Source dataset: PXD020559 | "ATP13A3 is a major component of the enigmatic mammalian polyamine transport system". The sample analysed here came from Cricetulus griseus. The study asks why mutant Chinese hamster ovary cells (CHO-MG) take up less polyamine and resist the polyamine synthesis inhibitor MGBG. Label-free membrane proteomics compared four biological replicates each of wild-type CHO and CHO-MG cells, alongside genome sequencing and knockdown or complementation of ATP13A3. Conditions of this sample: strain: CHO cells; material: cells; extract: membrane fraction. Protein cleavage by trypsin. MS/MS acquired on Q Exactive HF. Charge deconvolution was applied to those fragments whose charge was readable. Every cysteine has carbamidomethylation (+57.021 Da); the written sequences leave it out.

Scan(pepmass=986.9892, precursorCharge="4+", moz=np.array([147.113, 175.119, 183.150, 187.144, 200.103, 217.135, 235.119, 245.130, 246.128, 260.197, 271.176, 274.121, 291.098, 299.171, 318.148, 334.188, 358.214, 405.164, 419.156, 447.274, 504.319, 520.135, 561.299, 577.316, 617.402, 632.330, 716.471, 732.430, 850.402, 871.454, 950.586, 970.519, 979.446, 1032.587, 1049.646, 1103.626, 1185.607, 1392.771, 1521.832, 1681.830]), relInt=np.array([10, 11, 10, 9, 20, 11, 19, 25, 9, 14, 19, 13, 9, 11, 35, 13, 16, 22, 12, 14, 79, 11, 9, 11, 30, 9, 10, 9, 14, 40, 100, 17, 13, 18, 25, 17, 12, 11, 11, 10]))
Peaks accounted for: 175.119 is y1 +R, 561.299 is y5, 632.330 is y6 +A, 850.402 is y8 +SM, 979.446 is y9 +E, 358.214 is y3-17, 187.144 is a2
Proposed peptide: TLLPNLYHVGDASWAGASGLSSSPIQETLESMAGEVTR
How sure: 60%